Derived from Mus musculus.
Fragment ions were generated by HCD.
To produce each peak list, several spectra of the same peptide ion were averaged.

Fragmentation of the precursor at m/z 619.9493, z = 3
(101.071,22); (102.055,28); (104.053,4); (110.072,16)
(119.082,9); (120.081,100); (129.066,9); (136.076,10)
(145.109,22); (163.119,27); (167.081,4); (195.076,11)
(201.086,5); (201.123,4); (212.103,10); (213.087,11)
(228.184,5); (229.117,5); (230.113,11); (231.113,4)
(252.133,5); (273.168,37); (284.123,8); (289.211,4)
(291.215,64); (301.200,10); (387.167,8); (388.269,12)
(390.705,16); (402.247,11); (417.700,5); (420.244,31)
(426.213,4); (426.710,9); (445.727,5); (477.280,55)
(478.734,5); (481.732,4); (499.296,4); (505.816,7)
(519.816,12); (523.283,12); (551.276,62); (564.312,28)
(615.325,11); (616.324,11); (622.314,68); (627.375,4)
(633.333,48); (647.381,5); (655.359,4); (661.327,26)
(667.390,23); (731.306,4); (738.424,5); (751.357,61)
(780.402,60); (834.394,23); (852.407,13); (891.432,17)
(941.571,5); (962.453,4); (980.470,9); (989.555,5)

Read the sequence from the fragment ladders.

Neutral mass 1856.826 Da (precursor m/z 619.9493, 3+).

y ladder, starting at 19.018 for water plus a proton, read from the C-terminus:
y1 291.215: +272.197 = K(+144.10)
y ion 477.280: +186.065 = maybe W, or A + D, or E + G; order not shown
y ion 564.312: +87.032 = S
y ion 731.306: +166.994 = S(+79.97)
Delta mass, final y ion to intact peptide (MH+): 1126.53 = residues left unassigned

b ladder, starting at 1.007 for a proton, read from the N-terminus:
b1 273.168: +272.161 = Q with the terminal +144.10
b3 551.276: +278.108 = maybe D + Y, or F + M; order not shown
b4 622.314: +71.038 = A
b5 751.357: +129.043 = E
b6 852.407: +101.050 = T
b7 980.470: +128.063 = Q

Joining the ladders at b 980.470 and y 731.306: 147.06 = F

Together the steps give (itraq4)-Q[278.108 Da]AETQFS(ph)S[186.065 Da]K(itraq4), with each open stretch written as its mass.

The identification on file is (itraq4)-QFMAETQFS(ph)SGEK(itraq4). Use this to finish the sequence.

- FM: calculated 278.109, observed 278.108
- GE: calculated 186.064, observed 186.065
Peptide mass: 1856.826 Da (calculated).

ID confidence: 95%
Annotated peaks:
101.07  imm(Q)
102.06  imm(E)
104.05  imm(M)
120.08  imm(F)
145.11  tag ion
201.09  int(AE)
212.10  int(TQ-H2O)
230.11  int(TQ)
231.11  int(TQ) M+1
273.17  b(1)
291.22  y(1)
390.71  y(6)-H3PO4++
402.25  y(2)-H2O
477.28  y(3)
523.28  a(3)
551.28  b(3)
564.31  y(4)
622.31  b(4)
633.33  y(5)-H3PO4
731.31  y(5)
751.36  b(5)
780.40  y(6)-H3PO4
834.39  b(6)-H2O
852.41  b(6)
962.45  b(7)-H2O
980.47  b(7)